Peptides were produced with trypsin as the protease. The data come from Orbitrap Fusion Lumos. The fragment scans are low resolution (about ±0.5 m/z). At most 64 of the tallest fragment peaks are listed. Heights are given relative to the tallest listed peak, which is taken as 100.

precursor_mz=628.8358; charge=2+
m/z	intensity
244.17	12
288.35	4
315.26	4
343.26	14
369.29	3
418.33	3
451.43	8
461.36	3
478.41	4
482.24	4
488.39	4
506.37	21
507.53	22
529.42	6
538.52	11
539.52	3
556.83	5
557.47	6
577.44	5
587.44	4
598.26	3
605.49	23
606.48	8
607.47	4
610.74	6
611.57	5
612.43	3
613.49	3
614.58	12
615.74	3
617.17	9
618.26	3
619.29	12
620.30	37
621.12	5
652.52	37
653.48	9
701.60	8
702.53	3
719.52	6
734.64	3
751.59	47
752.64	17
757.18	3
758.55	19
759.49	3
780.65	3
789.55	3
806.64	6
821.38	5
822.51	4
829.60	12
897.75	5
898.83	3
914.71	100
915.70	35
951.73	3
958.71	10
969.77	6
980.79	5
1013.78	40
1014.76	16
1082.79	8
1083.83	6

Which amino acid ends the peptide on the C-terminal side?
Residue: arginine (R).

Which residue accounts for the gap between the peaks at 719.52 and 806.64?
A gap of 87.12 fits serine (S), residue mass 87.03.

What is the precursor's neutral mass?
1255.657 Da; that is (m/z − 1.00728) times 2.

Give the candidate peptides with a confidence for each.
SGVVYVNSYLR, 99%

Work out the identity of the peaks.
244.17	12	b3
288.35	4	y2
315.26	4	?
343.26	14	b4
369.29	3	?
418.33	3	?
451.43	8	y3
461.36	3	?
478.41	4	a5
482.24	4	?
488.39	4	b5-H2O
506.37	21	b5
507.53	22	y8^2
529.42	6	?
538.52	11	y4
539.52	3	y4 isotope
556.83	5	?
557.47	6	?
577.44	5	?
587.44	4	b6-H2O
598.26	3	?
605.49	23	b6
606.48	8	b6 isotope
607.47	4	?
610.74	6	?
611.57	5	?
612.43	3	?
613.49	3	?
614.58	12	?
615.74	3	?
617.17	9	?
618.26	3	?
619.29	12	?
620.30	37	p-H2O^2
621.12	5	?
652.52	37	y5
653.48	9	y5 isotope
701.60	8	b7-H2O
702.53	3	?
719.52	6	b7
734.64	3	y6-NH3
751.59	47	y6
752.64	17	y6 isotope
757.18	3	?
758.55	19	?
759.49	3	?
780.65	3	?
789.55	3	b8-NH3
806.64	6	b8
821.38	5	?
822.51	4	?
829.60	12	?
897.75	5	?
898.83	3	?
914.71	100	y7
915.70	35	y7 isotope
951.73	3	b9-H2O
958.71	10	?
969.77	6	b9
980.79	5	?
1013.78	40	y8
1014.76	16	y8 isotope
1082.79	8	b10
1083.83	6	b10 isotope

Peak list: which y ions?
y2, y3, y4, y5, y6, y7 and y8.

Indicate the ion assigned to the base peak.
m/z 914.71, ion y7, the last 7 residues (YVNSYLR), charge 1+.

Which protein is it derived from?
Aldehyde dehydrogenase domain-containing protein (SELMODRAFT_268124, D8S3M4), residues 438 to 448.